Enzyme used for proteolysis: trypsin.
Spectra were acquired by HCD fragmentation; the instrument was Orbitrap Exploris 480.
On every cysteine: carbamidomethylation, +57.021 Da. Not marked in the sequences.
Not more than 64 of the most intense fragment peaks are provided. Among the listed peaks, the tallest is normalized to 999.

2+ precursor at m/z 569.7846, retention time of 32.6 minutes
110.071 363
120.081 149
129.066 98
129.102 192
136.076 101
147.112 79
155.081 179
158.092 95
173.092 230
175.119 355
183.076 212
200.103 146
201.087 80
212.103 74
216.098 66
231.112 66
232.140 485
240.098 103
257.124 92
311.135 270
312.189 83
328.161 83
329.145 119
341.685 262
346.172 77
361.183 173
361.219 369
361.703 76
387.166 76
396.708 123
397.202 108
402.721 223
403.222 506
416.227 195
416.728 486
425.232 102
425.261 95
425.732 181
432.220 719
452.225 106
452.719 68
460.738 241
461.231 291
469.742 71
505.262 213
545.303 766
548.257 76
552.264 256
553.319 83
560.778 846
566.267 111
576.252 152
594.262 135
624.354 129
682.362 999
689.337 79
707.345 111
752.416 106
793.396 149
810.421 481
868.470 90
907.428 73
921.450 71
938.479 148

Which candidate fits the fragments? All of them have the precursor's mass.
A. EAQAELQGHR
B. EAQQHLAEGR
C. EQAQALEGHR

Candidate B: EAQQHLAEGR.

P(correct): 99%
Annotation: 110.071: immonium H | 158.092: y1-NH3 | 173.092: a2 | 175.119: y1 | 183.076: b2-H2O | 200.103: int(AQ) | 201.087: b2 | 232.140: y2 | 257.124: int(QQ) | 311.135: b3-H2O | 328.161: int(AQQ) | 329.145: b3 | 341.685: y6++ | 361.183: y3 | 396.708: y7-H2O++ | 397.202: y7-NH3++ | 432.220: y4 | 460.738: y8-H2O++ | 461.231: y8-NH3++ | 469.742: y8++ | 505.262: y9++ | 545.303: y5 | 560.778: p-H2O++ | 566.267: a5 | 576.252: b5-H2O | 594.262: b5 | 682.362: y6 | 689.337: b6-H2O | 707.345: b6 | 793.396: y7-NH3 | 810.421: y7 | 907.428: b8 | 921.450: y8-NH3 | 938.479: y8